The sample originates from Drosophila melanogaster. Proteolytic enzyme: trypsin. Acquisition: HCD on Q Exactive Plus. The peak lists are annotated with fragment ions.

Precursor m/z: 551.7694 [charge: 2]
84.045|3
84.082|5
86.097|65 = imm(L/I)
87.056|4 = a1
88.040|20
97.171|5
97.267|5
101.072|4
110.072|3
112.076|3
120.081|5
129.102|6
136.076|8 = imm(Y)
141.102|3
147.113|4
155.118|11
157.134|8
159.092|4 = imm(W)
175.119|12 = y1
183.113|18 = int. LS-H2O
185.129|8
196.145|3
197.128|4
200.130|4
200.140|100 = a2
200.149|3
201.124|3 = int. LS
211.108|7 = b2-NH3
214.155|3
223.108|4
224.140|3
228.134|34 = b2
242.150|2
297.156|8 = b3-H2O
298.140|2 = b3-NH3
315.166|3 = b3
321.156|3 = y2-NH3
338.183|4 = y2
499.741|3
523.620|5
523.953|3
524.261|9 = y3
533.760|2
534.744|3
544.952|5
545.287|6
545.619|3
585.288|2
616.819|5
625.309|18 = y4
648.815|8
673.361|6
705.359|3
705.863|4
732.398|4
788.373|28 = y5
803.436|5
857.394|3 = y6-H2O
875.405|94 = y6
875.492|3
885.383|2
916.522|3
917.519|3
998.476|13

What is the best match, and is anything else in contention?
NLSYTWYR - 99%

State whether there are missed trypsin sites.
Zero.

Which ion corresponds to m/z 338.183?
The signal at m/z 338.183 is annotated y2: the last 2 residues (YR), charge 1+.

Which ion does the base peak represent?
What appears at m/z 200.140 is a2, namely the first 2 residues (NL), charge 1+, minus CO.

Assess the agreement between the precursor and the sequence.
Against the calculated m/z of 551.7694, the error is -0.1 ppm.